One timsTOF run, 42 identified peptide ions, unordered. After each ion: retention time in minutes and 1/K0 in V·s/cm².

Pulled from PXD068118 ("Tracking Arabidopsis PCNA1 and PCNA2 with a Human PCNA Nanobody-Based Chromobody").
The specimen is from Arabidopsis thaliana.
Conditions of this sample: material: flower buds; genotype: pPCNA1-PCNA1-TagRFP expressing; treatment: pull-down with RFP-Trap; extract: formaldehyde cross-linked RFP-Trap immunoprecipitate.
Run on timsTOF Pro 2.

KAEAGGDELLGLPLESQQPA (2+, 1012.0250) RT 62.3 min; 1/K0 = 1.153
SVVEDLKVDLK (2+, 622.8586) RT 42.7 min; 1/K0 = 0.936
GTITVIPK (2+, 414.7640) RT 28.5 min; 1/K0 = 0.766
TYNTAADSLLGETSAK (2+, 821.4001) RT 38.3 min; 1/K0 = 1.031
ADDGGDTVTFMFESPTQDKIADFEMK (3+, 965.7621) RT 69.4 min; 1/K0 = 0.997
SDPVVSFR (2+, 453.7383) RT 27.7 min; 1/K0 = 0.785
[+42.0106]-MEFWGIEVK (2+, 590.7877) RT 77.2 min; 1/K0 = 0.900
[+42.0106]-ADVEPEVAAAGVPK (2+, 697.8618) RT 43.8 min; 1/K0 = 1.041
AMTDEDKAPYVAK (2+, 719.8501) RT 15.8 min; 1/K0 = 0.988
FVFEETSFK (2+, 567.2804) RT 47.4 min; 1/K0 = 0.854
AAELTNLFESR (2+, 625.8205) RT 52.6 min; 1/K0 = 0.892
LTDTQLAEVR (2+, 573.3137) RT 25.0 min; 1/K0 = 0.854
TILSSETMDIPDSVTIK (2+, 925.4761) RT 62.6 min; 1/K0 = 1.113
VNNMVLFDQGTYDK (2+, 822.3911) RT 47.6 min; 1/K0 = 1.040
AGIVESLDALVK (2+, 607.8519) RT 68.3 min; 1/K0 = 0.904
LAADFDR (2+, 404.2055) RT 19.8 min; 1/K0 = 0.766
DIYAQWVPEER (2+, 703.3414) RT 48.3 min; 1/K0 = 0.941
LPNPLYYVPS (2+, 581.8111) RT 69.0 min; 1/K0 = 0.866
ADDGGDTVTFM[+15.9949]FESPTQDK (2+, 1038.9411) RT 45.5 min; 1/K0 = 1.146
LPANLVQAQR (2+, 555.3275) RT 25.9 min; 1/K0 = 0.860
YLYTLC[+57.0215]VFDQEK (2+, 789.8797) RT 62.9 min; 1/K0 = 1.043
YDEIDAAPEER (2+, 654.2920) RT 18.2 min; 1/K0 = 0.915
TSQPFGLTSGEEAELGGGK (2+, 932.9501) RT 44.0 min; 1/K0 = 1.095
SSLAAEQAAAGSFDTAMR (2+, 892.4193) RT 42.2 min; 1/K0 = 1.062
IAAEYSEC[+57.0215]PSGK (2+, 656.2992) RT 14.1 min; 1/K0 = 0.901
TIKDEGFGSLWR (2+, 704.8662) RT 47.7 min; 1/K0 = 0.971
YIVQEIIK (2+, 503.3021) RT 45.0 min; 1/K0 = 0.859
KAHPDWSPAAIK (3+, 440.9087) RT 20.8 min; 1/K0 = 0.807
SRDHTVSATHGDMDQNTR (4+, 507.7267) RT 11.2 min; 1/K0 = 0.817
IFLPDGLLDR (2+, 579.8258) RT 67.3 min; 1/K0 = 0.893
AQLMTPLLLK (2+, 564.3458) RT 63.5 min; 1/K0 = 0.897
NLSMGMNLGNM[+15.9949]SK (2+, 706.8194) RT 35.9 min; 1/K0 = 0.970
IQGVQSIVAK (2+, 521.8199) RT 27.4 min; 1/K0 = 0.828
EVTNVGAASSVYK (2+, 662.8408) RT 21.0 min; 1/K0 = 0.915
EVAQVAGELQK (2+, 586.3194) RT 21.4 min; 1/K0 = 0.910
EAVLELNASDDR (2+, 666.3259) RT 31.7 min; 1/K0 = 0.954
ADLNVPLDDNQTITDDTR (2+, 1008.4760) RT 44.1 min; 1/K0 = 1.146
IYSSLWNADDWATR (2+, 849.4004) RT 63.0 min; 1/K0 = 1.050
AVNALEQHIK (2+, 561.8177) RT 18.3 min; 1/K0 = 0.894
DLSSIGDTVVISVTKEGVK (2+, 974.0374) RT 67.2 min; 1/K0 = 1.220
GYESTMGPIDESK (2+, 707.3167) RT 23.1 min; 1/K0 = 0.941
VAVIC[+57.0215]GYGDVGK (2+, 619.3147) RT 30.9 min; 1/K0 = 0.907